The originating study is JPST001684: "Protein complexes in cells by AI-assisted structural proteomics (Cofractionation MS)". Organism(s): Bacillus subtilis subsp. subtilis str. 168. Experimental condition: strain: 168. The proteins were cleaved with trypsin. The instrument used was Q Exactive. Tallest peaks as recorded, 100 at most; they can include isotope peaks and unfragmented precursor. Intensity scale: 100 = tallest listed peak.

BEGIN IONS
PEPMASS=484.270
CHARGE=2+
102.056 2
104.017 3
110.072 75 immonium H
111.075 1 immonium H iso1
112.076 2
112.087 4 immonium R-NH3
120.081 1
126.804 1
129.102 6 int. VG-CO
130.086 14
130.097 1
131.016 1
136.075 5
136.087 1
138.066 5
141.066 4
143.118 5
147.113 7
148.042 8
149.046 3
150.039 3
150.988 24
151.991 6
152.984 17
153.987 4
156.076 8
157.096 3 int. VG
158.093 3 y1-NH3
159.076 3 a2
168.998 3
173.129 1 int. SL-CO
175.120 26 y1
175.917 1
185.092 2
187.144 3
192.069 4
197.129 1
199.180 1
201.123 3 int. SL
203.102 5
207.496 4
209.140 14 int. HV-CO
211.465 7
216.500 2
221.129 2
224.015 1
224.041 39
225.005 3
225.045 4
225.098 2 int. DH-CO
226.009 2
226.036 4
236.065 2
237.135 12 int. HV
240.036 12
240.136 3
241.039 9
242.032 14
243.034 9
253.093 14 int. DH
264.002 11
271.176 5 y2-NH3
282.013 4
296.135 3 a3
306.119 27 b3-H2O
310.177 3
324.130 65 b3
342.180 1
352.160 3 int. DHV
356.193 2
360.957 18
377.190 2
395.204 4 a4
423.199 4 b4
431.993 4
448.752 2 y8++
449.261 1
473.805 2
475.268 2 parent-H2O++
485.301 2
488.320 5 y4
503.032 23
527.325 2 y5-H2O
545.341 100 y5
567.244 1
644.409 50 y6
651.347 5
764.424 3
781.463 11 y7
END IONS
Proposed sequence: ADHVGSLLR
Certainty: high, 99%
Elemental formula: C41H70N14O13
Calculated mass: 966.5247 Da
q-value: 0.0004
Order taken from the database: S6-L8